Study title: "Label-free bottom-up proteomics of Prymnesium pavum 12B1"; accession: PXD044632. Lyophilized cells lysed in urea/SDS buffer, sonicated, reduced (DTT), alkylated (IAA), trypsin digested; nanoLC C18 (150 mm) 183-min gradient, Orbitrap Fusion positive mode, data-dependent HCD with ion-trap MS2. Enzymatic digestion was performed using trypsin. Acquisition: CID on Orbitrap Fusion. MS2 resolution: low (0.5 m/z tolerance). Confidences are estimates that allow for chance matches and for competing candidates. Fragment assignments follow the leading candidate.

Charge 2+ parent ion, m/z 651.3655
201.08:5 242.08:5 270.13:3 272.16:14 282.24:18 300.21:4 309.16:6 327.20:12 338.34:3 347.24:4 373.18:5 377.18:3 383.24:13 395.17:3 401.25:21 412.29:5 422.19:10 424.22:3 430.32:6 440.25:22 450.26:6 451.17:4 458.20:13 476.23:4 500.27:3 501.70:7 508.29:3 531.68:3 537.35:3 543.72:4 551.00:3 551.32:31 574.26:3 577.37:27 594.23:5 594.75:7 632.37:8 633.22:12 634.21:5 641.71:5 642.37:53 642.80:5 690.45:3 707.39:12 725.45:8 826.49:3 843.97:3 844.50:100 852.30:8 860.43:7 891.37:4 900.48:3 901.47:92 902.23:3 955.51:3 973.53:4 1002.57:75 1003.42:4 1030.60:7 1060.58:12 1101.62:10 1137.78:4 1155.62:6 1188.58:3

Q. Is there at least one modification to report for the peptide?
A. Negative.

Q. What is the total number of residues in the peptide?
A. Number of residues: 13.

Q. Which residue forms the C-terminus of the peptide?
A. K (lysine).

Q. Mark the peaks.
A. 347.24 (y3 +TVK), 476.23 (y4 +E), 577.37 (y5 +T), 690.45 (y6 +I), 844.50 (y8 +PG), 901.47 (y9 +G), 1002.57 (y10 +T), 1101.62 (y11 +V), 551.32 (y11²⁺), 1188.58 (y12 +S), 201.08 (b2 +LS), 300.21 (b3 +V), 401.25 (b4 +T), 458.20 (b5 +G), 725.45 (b8 +PGI), 955.51 (b10 +TE), 1155.62 (b12 +TV), 282.24 (b3-H2O), 383.24 (b4-H2O), 440.25 (b5-H2O), 537.35 (b6-H2O), 707.39 (b8-H2O), 272.16 (a3), 373.18 (a4), 430.32 (a5), 642.37 (precursor-H2O²⁺), 1003.42 (y10 13C)

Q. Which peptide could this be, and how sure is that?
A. LSVTGPGITETVK
Certainty: secure, 99%

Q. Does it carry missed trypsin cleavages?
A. It has none.